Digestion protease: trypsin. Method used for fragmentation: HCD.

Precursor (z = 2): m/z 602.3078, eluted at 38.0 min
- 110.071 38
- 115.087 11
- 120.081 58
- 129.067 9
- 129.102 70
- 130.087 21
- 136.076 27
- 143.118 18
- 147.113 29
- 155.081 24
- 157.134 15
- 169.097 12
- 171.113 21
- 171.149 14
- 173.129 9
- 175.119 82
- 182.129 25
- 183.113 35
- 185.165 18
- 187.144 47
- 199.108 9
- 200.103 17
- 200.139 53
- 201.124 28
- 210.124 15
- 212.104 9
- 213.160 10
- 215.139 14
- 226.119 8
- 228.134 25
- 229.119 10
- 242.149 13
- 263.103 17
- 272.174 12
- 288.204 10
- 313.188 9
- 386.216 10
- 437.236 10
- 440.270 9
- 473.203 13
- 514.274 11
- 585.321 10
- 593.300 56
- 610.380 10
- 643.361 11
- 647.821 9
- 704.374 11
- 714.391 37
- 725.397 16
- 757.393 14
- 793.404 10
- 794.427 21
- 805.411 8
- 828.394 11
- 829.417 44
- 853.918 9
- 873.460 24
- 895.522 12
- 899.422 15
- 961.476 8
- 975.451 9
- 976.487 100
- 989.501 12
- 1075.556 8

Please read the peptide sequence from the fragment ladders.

Precursor m/z 602.3078, charge 2+, neutral mass 1202.601 Da.

The y-ion series, read from the C-terminus, with a start of 19.018 (water plus a proton):
y1 175.119: +156.101 = R
y2 272.174: +97.055 = P
y ion 386.216: +114.042 = perhaps N, or G + G
y ion 514.274: +128.058 = Q
y ion 714.391: +200.117 = perhaps L/I + S, or T + V (order unknown)
y ion 829.417: +115.026 = D
y ion 976.487: +147.070 = F
y ion 1075.556: +99.069 = V
Intact peptide (MH+) less the final y ion: 128.05 = Q

The steps fix QVFD[200.117]Q[114.042]PR, where a mass stands for residues that they leave open.

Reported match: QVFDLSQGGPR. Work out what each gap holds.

200.117 Da is LS, whose residues add up to 200.116.
114.042 Da is GG, whose residues add up to 114.043.
Total: 1202.604 Da calculated, 1202.601 Da from the precursor.

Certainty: 0.99
Peak assignments: 120.081 -> immonium F | 175.119 -> y1 | 200.139 -> a2 | 210.124 -> b2-H2O | 212.104 -> int GGP | 228.134 -> b2 | 272.174 -> y2 | 386.216 -> y4 | 473.203 -> b4-NH3 | 514.274 -> y5 | 593.300 -> prec-H2O(2+) | 714.391 -> y7 | 829.417 -> y8 | 976.487 -> y9 | 1075.556 -> y10